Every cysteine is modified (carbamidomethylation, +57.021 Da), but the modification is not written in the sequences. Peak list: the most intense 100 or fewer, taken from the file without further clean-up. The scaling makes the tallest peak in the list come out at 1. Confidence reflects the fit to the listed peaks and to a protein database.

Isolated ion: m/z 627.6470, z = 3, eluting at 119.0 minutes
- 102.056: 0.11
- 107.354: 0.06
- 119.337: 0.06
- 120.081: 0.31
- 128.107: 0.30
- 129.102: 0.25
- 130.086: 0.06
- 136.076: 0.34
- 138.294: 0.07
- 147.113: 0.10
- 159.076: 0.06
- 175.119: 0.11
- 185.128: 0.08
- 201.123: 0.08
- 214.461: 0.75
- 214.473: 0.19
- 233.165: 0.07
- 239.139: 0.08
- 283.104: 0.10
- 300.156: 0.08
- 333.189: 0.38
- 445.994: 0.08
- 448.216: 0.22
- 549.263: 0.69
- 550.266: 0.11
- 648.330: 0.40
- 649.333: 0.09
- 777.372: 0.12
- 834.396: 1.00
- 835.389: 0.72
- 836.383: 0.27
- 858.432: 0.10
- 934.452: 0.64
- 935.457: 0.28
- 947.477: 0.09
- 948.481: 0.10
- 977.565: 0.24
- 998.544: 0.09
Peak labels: y1 +R = 175.119; y3 +TG = 333.189; y4 +D = 448.216; y5 +T = 549.263; y6 +V = 648.330; y7 +E = 777.372; y8 +G = 834.396; y9 +I = 947.477; b7 = 835.389; b8 +V = 934.452; int(TG) = 159.076; int(VT) = 201.123; int(LDA) = 300.156; imm E = 102.056; imm Y = 136.076; y5 iso1 = 550.266; y6 iso1 = 649.333; b8 iso1 = 935.457; y9 iso1 = 948.481
Possible peptides: {"KYDLDAEVIGEVTDTGR": "99%"}
Modified residues: none
Error: +1.5 ppm
Bonds covered: 9 of 16
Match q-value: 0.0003
Protein: Phosphoribosylformylglycinamidine synthase subunit PurL (purL, B9L956)
Position in protein: 341-357
Measured neutral mass: 1879.919 Da
Stretches of unproven order: K1-E7, T15-G16

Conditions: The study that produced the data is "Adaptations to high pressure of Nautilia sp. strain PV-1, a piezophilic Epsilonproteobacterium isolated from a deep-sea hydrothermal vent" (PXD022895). Sample source (organism): Nautilia sp. PV-1. The sample: strain: PV-1; material: cells; genome: NZ_CP026530. Digestion protease: trypsin. Measurements were performed with Q Exactive HF as the instrument.